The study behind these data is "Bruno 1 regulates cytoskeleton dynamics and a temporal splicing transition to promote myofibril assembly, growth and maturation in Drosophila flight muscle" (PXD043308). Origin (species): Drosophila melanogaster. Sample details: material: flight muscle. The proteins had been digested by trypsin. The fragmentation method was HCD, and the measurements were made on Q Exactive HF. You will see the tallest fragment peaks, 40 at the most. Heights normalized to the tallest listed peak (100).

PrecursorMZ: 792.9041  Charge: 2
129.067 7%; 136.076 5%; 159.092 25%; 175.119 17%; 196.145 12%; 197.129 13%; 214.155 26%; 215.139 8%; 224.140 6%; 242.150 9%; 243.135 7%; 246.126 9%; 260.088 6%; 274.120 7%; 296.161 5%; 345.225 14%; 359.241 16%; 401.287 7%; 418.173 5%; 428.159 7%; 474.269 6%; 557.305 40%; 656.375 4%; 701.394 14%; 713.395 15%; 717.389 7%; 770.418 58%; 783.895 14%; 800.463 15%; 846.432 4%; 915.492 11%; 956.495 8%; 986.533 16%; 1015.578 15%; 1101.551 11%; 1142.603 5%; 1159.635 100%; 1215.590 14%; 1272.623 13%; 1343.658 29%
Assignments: 175.119 [y1] | 214.155 [a2] | 224.140 [b2-H2O] | 242.150 [b2] | 296.161 [b3-NH3] | 359.241 [y3] | 474.269 [y4] | 701.394 [y6] | 783.895 [prec-H2O 2+] | 800.463 [y7] | 915.492 [y8] | 986.533 [y9] | 1101.551 [y10] | 1215.590 [y11] | 1272.623 [y12] | 1343.658 [y13]
Best candidate: QIAGNDADVNLDALR 99%
Modified residues: none | Formula: C65H109N21O25 | Monoisotopic mass: 1583.7903 Da | Error: +2.1 ppm | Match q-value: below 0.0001 | Order not shown by the fragments: Q1-I2, N10-L11, A13-L14